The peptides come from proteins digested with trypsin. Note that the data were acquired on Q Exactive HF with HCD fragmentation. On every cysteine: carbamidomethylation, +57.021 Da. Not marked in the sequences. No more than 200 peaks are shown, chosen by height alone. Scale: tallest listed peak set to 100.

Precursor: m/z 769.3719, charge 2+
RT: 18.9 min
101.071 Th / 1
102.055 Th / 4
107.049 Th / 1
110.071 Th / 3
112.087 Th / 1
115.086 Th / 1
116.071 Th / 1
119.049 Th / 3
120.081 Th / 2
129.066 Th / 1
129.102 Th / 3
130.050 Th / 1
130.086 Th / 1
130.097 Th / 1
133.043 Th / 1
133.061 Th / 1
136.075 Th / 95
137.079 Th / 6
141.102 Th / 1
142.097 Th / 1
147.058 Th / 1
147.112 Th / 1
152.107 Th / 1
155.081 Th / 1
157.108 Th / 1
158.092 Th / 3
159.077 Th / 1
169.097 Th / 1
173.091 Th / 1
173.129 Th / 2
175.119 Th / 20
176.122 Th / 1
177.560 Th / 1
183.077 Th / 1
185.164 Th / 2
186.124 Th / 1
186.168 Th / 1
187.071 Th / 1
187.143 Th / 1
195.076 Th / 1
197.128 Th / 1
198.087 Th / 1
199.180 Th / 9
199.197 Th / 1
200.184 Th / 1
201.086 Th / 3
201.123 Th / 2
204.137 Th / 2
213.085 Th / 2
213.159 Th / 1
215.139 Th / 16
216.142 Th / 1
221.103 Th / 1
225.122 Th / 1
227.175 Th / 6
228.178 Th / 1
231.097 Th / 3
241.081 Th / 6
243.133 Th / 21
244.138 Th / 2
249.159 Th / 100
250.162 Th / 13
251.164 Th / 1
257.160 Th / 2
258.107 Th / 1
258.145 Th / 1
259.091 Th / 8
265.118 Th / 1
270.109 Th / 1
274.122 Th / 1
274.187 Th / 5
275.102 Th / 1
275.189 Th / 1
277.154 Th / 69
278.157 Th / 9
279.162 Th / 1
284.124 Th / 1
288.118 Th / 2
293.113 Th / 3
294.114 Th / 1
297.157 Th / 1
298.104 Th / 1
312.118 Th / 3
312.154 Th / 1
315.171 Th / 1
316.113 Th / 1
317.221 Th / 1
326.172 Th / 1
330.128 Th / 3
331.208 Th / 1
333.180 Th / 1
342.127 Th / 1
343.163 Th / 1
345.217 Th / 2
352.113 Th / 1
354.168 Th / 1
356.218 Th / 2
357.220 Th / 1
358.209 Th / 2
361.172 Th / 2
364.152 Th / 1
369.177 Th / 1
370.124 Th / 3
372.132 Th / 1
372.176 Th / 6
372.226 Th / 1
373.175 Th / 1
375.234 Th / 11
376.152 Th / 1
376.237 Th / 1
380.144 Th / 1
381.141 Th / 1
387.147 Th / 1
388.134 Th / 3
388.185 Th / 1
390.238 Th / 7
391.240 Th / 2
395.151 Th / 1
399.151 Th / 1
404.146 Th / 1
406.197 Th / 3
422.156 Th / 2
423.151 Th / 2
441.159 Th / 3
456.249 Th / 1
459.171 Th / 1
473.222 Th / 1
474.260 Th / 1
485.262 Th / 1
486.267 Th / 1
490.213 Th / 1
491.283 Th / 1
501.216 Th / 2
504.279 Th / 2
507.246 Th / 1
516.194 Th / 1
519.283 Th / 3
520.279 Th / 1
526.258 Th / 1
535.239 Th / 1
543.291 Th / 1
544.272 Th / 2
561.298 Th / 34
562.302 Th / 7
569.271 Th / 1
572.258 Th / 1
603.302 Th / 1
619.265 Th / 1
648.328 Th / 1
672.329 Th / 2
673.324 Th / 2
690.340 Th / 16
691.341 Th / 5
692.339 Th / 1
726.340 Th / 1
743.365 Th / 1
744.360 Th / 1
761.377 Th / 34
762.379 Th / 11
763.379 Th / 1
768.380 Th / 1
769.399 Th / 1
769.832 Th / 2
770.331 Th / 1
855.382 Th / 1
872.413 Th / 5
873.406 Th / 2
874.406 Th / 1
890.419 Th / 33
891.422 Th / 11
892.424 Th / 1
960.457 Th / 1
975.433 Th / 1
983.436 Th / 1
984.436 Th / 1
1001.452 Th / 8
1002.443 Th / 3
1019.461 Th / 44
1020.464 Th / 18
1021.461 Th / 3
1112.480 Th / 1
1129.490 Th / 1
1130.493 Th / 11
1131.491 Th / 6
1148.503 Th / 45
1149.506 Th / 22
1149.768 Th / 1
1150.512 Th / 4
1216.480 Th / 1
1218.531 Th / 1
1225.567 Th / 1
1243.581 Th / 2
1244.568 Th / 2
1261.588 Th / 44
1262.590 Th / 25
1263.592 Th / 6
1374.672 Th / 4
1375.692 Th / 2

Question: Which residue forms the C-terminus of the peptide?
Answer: Arginine [R].

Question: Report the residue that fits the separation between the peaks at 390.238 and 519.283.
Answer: gap=129.045; residue=glutamate (E); residue mass=129.043

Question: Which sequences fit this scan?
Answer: YLLEEEAEGETVR - 0.99

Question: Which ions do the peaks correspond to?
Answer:
| m/z | ion |
|---|---|
| 102.055 | E immonium |
| 112.087 | R-NH3 immonium |
| 136.075 | Y immonium |
| 137.079 | Y immonium M+1 |
| 157.108 | y1-H2O |
| 158.092 | y1-NH3 |
| 159.077 | internal EG-CO |
| 173.091 | internal EA-CO |
| 173.129 | internal TV-CO |
| 175.119 | y1 |
| 176.122 | y1 M+1 |
| 183.077 | internal EA-H2O |
| 187.071 | internal EG |
| 199.180 | internal LL-CO |
| 200.184 | internal LL-CO M+1 |
| 201.086 | internal EA |
| 201.123 | internal TV |
| 213.085 | internal ET-H2O |
| 215.139 | internal LE-CO |
| 216.142 | internal LE-CO M+1 |
| 225.122 | internal LE-H2O |
| 227.175 | internal LL |
| 228.178 | internal LL M+1 |
| 231.097 | internal ET |
| 241.081 | internal EE-H2O |
| 243.133 | internal LE |
| 244.138 | internal LE M+1 |
| 249.159 | a2 |
| 250.162 | a2 M+1 |
| 251.164 | a2 M+2 |
| 257.160 | y2-NH3 |
| 258.107 | internal AEG |
| 259.091 | internal EE |
| 270.109 | internal GET-H2O |
| 274.187 | y2 |
| 275.189 | y2 M+1 |
| 277.154 | b2 |
| 278.157 | b2 M+1 |
| 279.162 | b2 M+2 |
| 288.118 | internal GET |
| 298.104 | internal EGE-H2O |
| 312.118 | internal EEA-H2O |
| 316.113 | internal EGE |
| 330.128 | internal EEA |
| 354.168 | internal LEE-H2O |
| 356.218 | internal LLE |
| 357.220 | internal LLE M+1 |
| 358.209 | y3-NH3 |
| 370.124 | internal EEE-H2O |
| 372.176 | internal LEE |
| 372.226 | b3-H2O |
| 375.234 | y3 |
| 376.237 | y3 M+1 |
| 387.147 | internal EAEG |
| 388.134 | internal EEE |
| 390.238 | b3 |
| 391.240 | b3 M+1 |
| 459.171 | internal EEEA |
| 485.262 | internal LLEE |
| 486.267 | y4-H2O |
| 491.283 | a4 |
| 501.216 | internal LEEE |
| 504.279 | y4 |
| 519.283 | b4 |
| 543.291 | y5-H2O |
| 544.272 | y5-NH3 |
| 561.298 | y5 |
| 562.302 | y5 M+1 |
| 648.328 | b5 |
| 672.329 | y6-H2O |
| 690.340 | y6 |
| 691.341 | y6 M+1 |
| 692.339 | y6 M+2 |
| 743.365 | y7-H2O |
| 761.377 | y7 |
| 762.379 | y7 M+1 |
| 763.379 | y7 M+2 |
| 872.413 | y8-H2O |
| 890.419 | y8 |
| 891.422 | y8 M+1 |
| 892.424 | y8 M+2 |
| 1001.452 | y9-H2O |
| 1002.443 | y9-NH3 |
| 1019.461 | y9 |
| 1020.464 | y9 M+1 |
| 1021.461 | y9 M+2 |
| 1130.493 | y10-H2O |
| 1131.491 | y10-H2O M+1 |
| 1148.503 | y10 |
| 1149.506 | y10 M+1 |
| 1150.512 | y10 M+2 |
| 1243.581 | y11-H2O |
| 1244.568 | y11-NH3 |
| 1261.588 | y11 |
| 1262.590 | y11 M+1 |
| 1263.592 | y11 M+2 |
| 1374.672 | y12 |

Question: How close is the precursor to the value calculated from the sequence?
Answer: The m/z calculates to 769.3727, so the error is -1.0 ppm.

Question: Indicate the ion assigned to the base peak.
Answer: The annotation at m/z 249.159 is a2, which stands for the first 2 residues (YL), charge 1+, minus CO.